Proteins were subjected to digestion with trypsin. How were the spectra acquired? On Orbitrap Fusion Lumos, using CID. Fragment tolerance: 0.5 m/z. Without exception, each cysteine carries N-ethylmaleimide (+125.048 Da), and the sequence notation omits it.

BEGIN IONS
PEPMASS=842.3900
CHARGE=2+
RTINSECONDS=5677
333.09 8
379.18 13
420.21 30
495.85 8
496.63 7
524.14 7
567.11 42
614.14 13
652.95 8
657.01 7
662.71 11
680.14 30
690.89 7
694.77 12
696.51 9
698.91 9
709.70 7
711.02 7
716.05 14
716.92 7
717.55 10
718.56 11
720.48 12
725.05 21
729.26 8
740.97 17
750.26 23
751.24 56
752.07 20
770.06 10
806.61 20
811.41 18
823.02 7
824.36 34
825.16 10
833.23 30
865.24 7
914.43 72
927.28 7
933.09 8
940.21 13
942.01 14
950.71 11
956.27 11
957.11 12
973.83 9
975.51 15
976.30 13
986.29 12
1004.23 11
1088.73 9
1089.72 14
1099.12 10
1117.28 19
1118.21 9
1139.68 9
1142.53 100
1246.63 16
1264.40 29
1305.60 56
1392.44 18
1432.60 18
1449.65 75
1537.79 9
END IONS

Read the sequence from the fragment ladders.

For precursor m/z 842.3900 and charge 2+: neutral mass 1682.765 Da.

y-ion ladder, read starting at the C-terminus, from H2O plus a proton (19.018):
y ion 333.09: +314.07 = a mass that would fit K/Q + W
y ion 420.21: +87.12 = S
y ion 567.11: +146.90 = F
y ion 680.14: +113.03 = L/I
y ion 751.24: +71.10 = A
y ion 914.43: +163.19 = Y
y ion 1142.53: +228.10 = C(+125.05)
y ion 1305.60: +163.07 = Y
y ion 1392.44: +86.84 = S
y ion 1449.65: +57.21 = G
How far from the last y ion to MH+? 234.12 = a mass that would fit A + Y, or F + S, or H + P, or M(+15.99) + S

b series (read from the N-terminus; start 1.007, a proton):
b ion 379.18: +378.17 = an unresolved gap
b ion 770.06: +390.88 = a mass that would fit C(+125.05) + Y
b ion 933.09: +163.03 = Y
b ion 1004.23: +71.14 = A
b ion 1117.28: +113.05 = L/I
b ion 1264.40: +147.12 = F

What the steps support is <234.12>GSYCYALFS<314.07>; they leave the rest open. Any L could be I.

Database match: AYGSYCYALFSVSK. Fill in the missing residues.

AY weighs 234.100, for the gap of 234.12.
VSK weighs 314.195, for the gap of 314.07.
Whole peptide: calculated 1682.765 Da, measured 1682.765.

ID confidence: 99%
Interpreted peaks:
y3	333.09
y4	420.21
y5	567.11
y6	680.14
y7	751.24
y8	914.43
y9	1142.53
y10	1305.60
y11	1392.44
y12	1449.65
b4	379.18
b6	770.06
b7	933.09
b8	1004.23
b9	1117.28
b10	1264.40
b5-H2O	524.14
b8-H2O	986.29
b12-H2O or y12-NH3	1432.60
p-H2O²⁺	833.23
b9 isotope	1118.21